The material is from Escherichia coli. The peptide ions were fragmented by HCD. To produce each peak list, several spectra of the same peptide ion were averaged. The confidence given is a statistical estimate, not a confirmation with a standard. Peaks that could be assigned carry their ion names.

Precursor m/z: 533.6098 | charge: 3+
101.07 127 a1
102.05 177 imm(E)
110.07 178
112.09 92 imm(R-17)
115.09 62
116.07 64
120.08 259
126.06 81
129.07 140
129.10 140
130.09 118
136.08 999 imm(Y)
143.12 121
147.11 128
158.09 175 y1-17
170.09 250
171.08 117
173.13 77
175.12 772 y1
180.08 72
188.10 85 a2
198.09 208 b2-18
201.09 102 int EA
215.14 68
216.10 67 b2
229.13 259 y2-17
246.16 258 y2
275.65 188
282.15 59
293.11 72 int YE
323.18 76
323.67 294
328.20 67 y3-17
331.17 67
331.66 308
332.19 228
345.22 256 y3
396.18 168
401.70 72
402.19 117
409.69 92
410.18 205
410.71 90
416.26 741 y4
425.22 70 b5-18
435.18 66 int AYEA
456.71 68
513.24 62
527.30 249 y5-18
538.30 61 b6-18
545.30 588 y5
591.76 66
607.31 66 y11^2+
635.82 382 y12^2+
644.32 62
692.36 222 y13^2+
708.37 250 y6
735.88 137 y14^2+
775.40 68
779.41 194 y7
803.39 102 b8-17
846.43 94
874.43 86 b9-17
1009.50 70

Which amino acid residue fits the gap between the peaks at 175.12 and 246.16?
Observed difference: 71.04. Matching residue: alanine (A). Residue mass: 71.04.

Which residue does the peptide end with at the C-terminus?
Arginine (R)

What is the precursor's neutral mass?
1597.808 Da, found by subtracting 1.00728 from the m/z and multiplying the difference by 3.

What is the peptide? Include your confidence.
QSLGGLIEAYEAVAR, carrying a sodium ion in place of a proton (+21.982 Da) at an undetermined site [0.99]

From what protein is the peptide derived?
Phosphoribosylaminoimidazole-succinocarboxamide synthase (purC, P0A7D7), residues 216 to 230.

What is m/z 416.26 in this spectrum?
At m/z 416.26 the ion is y4, which denotes the last 4 residues (AVAR), charge 1+.

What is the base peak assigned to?
The signal at m/z 136.08 is annotated imm(Y): the immonium ion of tyrosine.